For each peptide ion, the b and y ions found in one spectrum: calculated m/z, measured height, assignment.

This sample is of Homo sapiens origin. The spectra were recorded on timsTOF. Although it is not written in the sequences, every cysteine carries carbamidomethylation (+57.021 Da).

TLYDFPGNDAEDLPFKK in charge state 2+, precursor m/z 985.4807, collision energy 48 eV
275.208 ... 1000 (y_2)
493.229 ... 687 (b_4)
640.298 ... 788 (b_5)
747.440 ... 525 (y_6)
947.520 ... 475 (y_8)
1062.547 ... 384 (y_9)
1176.589 ... 384 (y_10)
1233.611 ... 192 (y_11)
1330.664 ... 576 (y_12)
1477.732 ... 111 (y_13)

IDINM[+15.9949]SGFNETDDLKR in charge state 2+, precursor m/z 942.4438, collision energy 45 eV
342.202 ... 511 (b_3)
416.298 ... 511 (y_3)
456.245 ... 598 (b_4)
603.281 ... 576 (b_5)
646.352 ... 804 (y_5)
690.313 ... 543 (b_6)
747.400 ... 283 (y_6)
876.442 ... 511 (y_7)
894.403 ... 511 (b_8)
990.485 ... 1000 (y_8)
1137.488 ... 739 (b_10)
1137.553 ... 891 (y_9)
1194.575 ... 489 (y_10)
1281.607 ... 478 (y_11)
1353.563 ... 283 (b_12)
1655.769 ... 196 (y_14)

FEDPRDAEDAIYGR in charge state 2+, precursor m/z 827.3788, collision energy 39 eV
395.204 ... 395 (y_3)
579.325 ... 814 (y_5)
694.352 ... 73 (y_6)
760.326 ... 541 (b_6)
823.394 ... 460 (y_7)
894.432 ... 81 (y_8)
960.406 ... 444 (b_8)
1009.458 ... 1000 (y_9)
1075.433 ... 306 (b_9)
1146.470 ... 371 (b_10)
1479.639 ... 266 (b_13)

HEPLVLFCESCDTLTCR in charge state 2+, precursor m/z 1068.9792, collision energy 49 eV
175.119 ... 230 (y_1)
267.109 ... 1000 (b_2)
436.197 ... 381 (y_3)
477.246 ... 595 (b_4)
549.281 ... 310 (y_4)
576.314 ... 798 (b_5)
650.329 ... 198 (y_5)
689.398 ... 381 (b_6)
765.356 ... 242 (y_6)
836.466 ... 464 (b_7)
925.387 ... 262 (y_7)
996.497 ... 218 (b_8)
1012.419 ... 210 (y_8)
1125.540 ... 95 (b_9)
1141.461 ... 226 (y_9)
1301.492 ... 36 (y_10)
1448.560 ... 258 (y_11)
1487.629 ... 115 (b_12)
1561.644 ... 198 (y_12)

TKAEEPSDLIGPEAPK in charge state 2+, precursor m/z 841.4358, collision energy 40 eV
244.166 ... 418 (y_2)
315.203 ... 342 (y_3)
430.230 ... 652 (b_4)
541.298 ... 304 (y_5)
559.272 ... 1000 (b_5)
598.320 ... 272 (y_6)
711.404 ... 348 (y_7)
743.357 ... 177 (b_7)
824.488 ... 481 (y_8)
858.384 ... 380 (b_8)
971.468 ... 253 (b_9)
1026.547 ... 380 (y_10)
1084.552 ... 234 (b_10)
1123.599 ... 171 (y_11)
1252.642 ... 247 (y_12)
1367.669 ... 361 (b_13)
1381.685 ... 323 (y_13)

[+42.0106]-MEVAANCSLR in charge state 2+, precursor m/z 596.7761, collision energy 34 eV
303.101 ... 223 (b_2)
375.235 ... 508 (y_3)
402.169 ... 655 (b_3)
473.206 ... 254 (b_4)
535.266 ... 208 (y_4)
544.244 ... 203 (b_5)
649.309 ... 228 (y_5)
720.346 ... 1000 (y_6)
791.383 ... 660 (y_7)
890.451 ... 188 (y_8)
1019.494 ... 594 (y_9)

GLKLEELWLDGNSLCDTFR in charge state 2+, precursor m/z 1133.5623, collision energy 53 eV
541.334 ... 1000 (b_5)
783.461 ... 913 (b_7)
811.377 ... 543 (y_6)
898.409 ... 239 (y_7)
969.540 ... 935 (b_8)
1297.584 ... 489 (y_11)
1483.663 ... 250 (y_12)